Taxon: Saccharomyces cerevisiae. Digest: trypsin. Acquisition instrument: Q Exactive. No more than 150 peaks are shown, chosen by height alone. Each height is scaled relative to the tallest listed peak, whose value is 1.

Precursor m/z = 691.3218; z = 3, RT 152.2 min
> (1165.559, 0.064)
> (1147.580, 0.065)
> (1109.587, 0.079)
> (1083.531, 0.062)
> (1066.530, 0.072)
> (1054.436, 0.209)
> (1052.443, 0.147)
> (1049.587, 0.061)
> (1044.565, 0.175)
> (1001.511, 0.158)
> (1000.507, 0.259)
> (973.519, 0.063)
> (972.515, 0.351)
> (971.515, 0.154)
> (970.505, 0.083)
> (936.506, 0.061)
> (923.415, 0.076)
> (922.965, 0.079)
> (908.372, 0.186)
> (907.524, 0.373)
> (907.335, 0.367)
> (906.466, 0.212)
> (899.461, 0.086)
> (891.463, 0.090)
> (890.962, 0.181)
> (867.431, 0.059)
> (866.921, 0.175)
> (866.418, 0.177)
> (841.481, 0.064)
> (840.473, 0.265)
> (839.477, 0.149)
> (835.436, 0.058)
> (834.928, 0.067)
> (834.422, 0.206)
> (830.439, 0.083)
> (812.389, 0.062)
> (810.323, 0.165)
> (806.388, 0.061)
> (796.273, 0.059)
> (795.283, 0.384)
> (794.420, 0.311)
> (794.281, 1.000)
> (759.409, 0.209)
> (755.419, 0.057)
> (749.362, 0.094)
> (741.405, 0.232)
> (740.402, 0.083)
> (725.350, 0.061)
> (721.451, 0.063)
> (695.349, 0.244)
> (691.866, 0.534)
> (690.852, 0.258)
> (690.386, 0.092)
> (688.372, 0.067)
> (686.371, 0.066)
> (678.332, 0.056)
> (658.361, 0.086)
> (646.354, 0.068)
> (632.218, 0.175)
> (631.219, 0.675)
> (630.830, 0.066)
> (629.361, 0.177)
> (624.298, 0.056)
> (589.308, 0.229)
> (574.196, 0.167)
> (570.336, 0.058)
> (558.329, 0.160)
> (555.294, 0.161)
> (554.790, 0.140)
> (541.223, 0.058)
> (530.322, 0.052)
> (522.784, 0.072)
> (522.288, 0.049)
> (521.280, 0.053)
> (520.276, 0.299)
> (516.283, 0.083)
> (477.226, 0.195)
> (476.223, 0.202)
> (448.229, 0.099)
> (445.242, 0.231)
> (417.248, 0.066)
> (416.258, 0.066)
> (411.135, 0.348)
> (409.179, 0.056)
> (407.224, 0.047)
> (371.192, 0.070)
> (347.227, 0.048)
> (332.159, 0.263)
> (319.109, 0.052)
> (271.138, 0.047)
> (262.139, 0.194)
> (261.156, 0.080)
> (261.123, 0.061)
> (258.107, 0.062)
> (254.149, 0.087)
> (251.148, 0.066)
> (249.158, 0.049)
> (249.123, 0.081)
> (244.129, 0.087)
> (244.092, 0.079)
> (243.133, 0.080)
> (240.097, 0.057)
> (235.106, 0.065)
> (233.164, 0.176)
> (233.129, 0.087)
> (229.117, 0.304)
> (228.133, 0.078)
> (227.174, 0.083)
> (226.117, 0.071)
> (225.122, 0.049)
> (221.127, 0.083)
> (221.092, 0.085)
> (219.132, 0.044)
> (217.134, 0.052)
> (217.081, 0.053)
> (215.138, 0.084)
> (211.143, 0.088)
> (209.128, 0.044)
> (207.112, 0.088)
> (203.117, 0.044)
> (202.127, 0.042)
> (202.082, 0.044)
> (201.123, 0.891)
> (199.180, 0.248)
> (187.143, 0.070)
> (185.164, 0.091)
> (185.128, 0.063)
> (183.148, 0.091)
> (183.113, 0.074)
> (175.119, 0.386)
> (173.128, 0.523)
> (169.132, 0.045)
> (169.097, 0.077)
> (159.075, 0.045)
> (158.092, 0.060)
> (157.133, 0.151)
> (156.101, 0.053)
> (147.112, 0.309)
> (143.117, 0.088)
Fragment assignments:
147.112	y1 +K
262.139	y2 +D
411.135	y3 +C[Methylthio]
574.196	y4 +Y
631.219	y5 +G
794.281	y6 +Y
1054.436	y8 +FI
211.143	b2 +LP
445.242	b4 +YA
558.329	b5 +I
629.361	b6 +A
830.439	b9 +GSG
244.129	y2-H2O
899.461	b10-H2O
1000.507	b11-H2O
1147.580	b12-H2O
183.148	a2
417.248	a4
202.082	internal-GSG
332.159	internal-PYA
516.283	internal-PYAIA
632.218	y5 isotope
795.283	y6 isotope
1001.511	b11-H2O isotope
Best match: LPYAIAGSGSTFIYGYC[Methylthio]DK - 99%
Precursor error: +0.2 ppm | Bonds covered: 12 of 18 | Species: Saccharomyces cerevisiae